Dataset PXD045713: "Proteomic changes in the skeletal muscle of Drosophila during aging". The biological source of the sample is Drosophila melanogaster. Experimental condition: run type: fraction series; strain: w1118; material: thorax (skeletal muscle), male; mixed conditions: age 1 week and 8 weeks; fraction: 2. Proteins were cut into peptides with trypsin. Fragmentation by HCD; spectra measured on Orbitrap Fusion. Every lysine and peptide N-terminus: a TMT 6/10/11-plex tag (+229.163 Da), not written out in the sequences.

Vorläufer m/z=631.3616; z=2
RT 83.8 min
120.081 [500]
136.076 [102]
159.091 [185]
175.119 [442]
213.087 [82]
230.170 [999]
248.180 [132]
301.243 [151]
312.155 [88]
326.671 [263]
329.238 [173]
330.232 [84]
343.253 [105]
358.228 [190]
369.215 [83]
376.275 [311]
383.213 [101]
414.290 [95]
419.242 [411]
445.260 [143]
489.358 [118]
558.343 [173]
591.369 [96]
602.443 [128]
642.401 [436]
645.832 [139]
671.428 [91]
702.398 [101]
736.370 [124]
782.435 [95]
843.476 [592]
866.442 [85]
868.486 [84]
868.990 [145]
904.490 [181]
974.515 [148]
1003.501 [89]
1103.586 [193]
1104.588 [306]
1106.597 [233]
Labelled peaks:
- 230.170: cleaved tag
- 843.476: b6
- 175.119: y1
- 419.242: y3
- 358.228: b1
- 904.490: y8
- 558.343: b3
- 974.515: b7
- 445.260: b2
- 671.428: b4
- 330.232: a1
Candidates:
1. QSILGDMLR: confident, 99%
PTMs: only the fixed ones; Monoisotopic mass: 1260.7063 Da; Explained intensity: 42%; Precursor neutral mass: 1260.709 Da